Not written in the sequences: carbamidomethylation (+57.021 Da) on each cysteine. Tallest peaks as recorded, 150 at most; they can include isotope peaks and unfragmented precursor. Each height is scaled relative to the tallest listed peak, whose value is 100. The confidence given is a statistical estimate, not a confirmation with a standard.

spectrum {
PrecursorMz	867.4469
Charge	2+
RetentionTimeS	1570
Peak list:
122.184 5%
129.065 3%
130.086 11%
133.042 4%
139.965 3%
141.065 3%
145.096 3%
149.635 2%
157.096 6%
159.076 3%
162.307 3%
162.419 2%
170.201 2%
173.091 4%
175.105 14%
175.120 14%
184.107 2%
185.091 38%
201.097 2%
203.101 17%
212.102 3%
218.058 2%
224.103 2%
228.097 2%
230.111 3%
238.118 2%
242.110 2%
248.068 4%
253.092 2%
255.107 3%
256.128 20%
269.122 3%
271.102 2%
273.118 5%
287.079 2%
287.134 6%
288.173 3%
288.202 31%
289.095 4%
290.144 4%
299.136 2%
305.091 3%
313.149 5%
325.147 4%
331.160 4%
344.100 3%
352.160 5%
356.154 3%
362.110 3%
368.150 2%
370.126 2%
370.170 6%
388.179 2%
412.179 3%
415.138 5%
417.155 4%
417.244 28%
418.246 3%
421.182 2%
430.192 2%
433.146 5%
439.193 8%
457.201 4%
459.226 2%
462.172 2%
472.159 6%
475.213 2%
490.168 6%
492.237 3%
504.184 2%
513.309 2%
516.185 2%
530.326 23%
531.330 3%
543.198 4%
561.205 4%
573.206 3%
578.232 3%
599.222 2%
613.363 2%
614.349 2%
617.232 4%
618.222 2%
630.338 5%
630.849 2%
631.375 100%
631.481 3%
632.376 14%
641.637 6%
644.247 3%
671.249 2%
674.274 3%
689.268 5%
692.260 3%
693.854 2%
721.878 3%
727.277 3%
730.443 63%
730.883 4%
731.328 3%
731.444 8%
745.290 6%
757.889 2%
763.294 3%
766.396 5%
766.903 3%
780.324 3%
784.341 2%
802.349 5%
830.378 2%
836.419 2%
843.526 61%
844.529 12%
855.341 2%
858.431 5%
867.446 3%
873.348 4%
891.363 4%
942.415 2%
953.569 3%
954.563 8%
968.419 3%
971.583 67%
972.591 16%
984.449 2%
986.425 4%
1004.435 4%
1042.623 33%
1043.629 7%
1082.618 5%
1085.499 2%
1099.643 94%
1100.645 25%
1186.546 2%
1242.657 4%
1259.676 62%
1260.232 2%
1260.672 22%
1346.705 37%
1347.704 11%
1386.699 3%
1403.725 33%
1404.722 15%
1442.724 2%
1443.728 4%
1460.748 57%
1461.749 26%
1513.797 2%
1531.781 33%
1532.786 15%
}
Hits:
#1 TTAGGSCGAQLVTLELR (99%)
Mods: only the fixed ones
Theoretical neutral mass: 1732.8778 Da
Share of listed intensity explained: 85%
Source protein: Lysosome-associated membrane glycoprotein 1 (LAMP1, A0A8C0S792)
Location: 259-275
Species: Canis lupus
Neutral mass: 1732.879 Da
Fragment assignments:
175.12 → y1
288.20 → y2
417.24 → y3
530.33 → y4
631.38 → y5
730.44 → y6
843.53 → y7
971.58 → y8
1042.62 → y9
1099.64 → y10
1259.68 → y11
630.34 → y11^2
1346.71 → y12
1403.73 → y13
1460.75 → y14
730.88 → y14^2
1531.78 → y15
766.40 → y15^2
203.10 → b2
331.16 → b4
388.18 → b5
475.21 → b6
692.26 → b8
763.29 → b9
891.36 → b10
1004.44 → b11
613.36 → y5-H2O
614.35 → y5-NH3
953.57 → y8-H2O
954.56 → y8-NH3
1082.62 → y10-NH3
1242.66 → y11-NH3
1386.70 → y13-NH3
693.85 → y13-NH3^2
1442.72 → y14-H2O
1443.73 → y14-NH3
721.88 → y14-H2O^2
757.89 → y15-NH3^2
185.09 → b2-H2O
256.13 → b3-H2O
313.15 → b4-H2O
370.17 → b5-H2O
457.20 → b6-H2O
617.23 → b7-H2O
745.29 → b9-H2O
873.35 → b10-H2O
986.43 → b11-H2O
1085.50 → b12-H2O
1186.55 → b13-H2O
175.11 → a2
858.43 → prec-H2O^2
867.45 → prec^2
129.07 → internal-AG
145.10 → internal-TA-CO
173.09 → internal-TA
212.10 → internal-TAG-H2O
218.06 → internal-CG
230.11 → internal-TAG
248.07 → internal-SC
273.12 → internal-AGGS
287.08 → internal-GSC-H2O
287.13 → internal-TAGG
289.10 → internal-CGA
305.09 → internal-GSC
362.11 → internal-GGSC
417.16 → internal-CGAQ
133.04 → immonium C(cam)
418.25 → y3+i
531.33 → y4+i
632.38 → y5+i
731.44 → y6+i
766.90 → y15^2+i
844.53 → y7+i
972.59 → y8+i
1043.63 → y9+i
1100.65 → y10+i
1260.67 → y11+i
1347.70 → y12+i
1404.72 → y13+i
1461.75 → y14+i
1532.79 → y15+i

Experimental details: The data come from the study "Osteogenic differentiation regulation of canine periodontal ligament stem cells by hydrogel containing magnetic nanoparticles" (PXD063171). The sample is from Canis lupus lupus. Sample conditions: material: periodontal ligament stem cells. The proteins were cleaved with trypsin. Which instrument? Q Exactive.